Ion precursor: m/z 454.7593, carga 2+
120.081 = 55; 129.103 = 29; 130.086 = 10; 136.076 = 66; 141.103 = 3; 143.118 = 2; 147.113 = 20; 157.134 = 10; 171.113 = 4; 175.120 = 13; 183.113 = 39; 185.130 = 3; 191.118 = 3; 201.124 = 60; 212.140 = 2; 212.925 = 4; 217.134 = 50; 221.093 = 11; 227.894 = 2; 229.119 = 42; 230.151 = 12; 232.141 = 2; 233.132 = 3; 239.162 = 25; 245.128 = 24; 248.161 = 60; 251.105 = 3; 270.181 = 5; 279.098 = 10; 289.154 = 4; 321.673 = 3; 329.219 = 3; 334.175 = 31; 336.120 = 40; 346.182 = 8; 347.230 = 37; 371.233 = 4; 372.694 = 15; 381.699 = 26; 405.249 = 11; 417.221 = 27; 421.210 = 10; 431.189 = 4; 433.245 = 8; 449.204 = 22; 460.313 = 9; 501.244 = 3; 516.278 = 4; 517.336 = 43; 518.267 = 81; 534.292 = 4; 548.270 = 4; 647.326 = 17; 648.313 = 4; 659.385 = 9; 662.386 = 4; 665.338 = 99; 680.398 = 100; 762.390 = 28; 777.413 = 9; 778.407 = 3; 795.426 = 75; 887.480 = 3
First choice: LDYGLVTK, 0.99
Chemical formula: C42H69N9O13
Calculated mass: 907.5015 Da
Precursor mass error: +2.8 ppm
Protein match: Probable branched-chain-amino-acid aminotransferase (BAB2_0572, Q2YKS6)
Residues: 329-336
Species: Brucella abortus
Precursor neutral mass: 907.504 Da
Order taken from the database: none
Annotation: y_1 147.11 | y_2 248.16 | y_3 347.23 | y_4 460.31 | y_5 517.34 | y_6 680.40 | y_7 795.43 | b_2 229.12 | b_4 449.20 | y_1-18 129.10 | y_1-17 130.09 | y_2-18 230.15 | y_3-18 329.22 | y_6-18 662.39 | y_7-18 777.41 | b_4-18 431.19 | a_2 201.12 | a_4 421.21 | int GL-28 143.12 | int GL 171.11 | int YG 221.09 | int DY-28 251.11 | int GLV 270.18 | int DY 279.10 | int YGL 334.18 | int DYG 336.12 | int YGLV 433.25 | Y immonium 136.08
Another precursor seems to contribute: FPFTANGR [z=2] - y_1 175.12 | y_2 232.14 | b_2 245.13 | y_3 346.18 | y_4 417.22 | y_5 518.27 | y_6 665.34 | y_7 762.39

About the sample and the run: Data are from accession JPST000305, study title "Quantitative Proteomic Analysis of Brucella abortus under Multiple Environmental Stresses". The sample was sourced from Brucella abortus. Peptides were generated by digestion with trypsin. MS used: Q Exactive.